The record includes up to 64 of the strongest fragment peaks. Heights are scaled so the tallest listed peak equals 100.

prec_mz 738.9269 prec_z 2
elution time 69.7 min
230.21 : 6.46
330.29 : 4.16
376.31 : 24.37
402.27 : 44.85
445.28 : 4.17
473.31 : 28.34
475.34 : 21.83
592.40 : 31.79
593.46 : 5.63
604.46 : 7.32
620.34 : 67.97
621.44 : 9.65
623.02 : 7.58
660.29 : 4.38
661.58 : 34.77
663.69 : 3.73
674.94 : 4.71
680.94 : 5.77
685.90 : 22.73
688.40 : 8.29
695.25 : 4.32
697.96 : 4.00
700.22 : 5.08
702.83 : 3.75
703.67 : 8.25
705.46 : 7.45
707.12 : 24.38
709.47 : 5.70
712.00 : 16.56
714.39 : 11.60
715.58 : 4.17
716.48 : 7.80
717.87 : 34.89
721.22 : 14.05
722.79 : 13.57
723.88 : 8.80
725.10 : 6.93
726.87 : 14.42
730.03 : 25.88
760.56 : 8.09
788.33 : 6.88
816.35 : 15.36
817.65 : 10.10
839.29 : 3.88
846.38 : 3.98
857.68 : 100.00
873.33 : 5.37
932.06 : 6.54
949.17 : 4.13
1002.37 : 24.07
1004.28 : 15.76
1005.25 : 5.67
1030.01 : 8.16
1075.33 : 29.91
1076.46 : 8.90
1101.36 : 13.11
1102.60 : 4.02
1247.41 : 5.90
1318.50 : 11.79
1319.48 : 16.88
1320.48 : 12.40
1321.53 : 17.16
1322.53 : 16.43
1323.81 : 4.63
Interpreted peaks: 376.31 is y1 | 475.34 is y2 | 604.46 is y3 | 661.58 is y4 | 760.56 is y5 | 857.68 is y6 | 402.27 is b2 | 473.31 is b3 | 620.34 is b4 | 816.35 is b6 | 873.33 is b7 | 1002.37 is b8 | 1101.36 is b9 | 445.28 is a3 | 592.40 is a4 | 730.03 is parent-18^2+ | 621.44 is b4 M+1
Shortlist: {"[TMT6plex]-GDAFPVGEVK[TMT6plex]": "confident"}
Modifications: a TMT 6/10/11-plex tag on the N-terminus and a TMT 6/10/11-plex tag on K10
Elemental formula: C62[13C]8H111N13[15N]2O19
Calculated monoisotopic mass: 1475.8390 Da
Mass error: +0.2 ppm
Explained intensity: 50%
Backbone bonds with an ion: 8 of 9
Taxon: Homo sapiens
Measured neutral mass: 1475.839 Da
Stretches of unproven order: G1-D2

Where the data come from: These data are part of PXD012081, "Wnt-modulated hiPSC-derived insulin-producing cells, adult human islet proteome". Sample origin: Homo sapiens. Proteolytic enzyme: trypsin. Mass spectrometer Orbitrap Fusion, fragmentation CID. Low-resolution MS/MS; allow 0.5 m/z on fragment masses.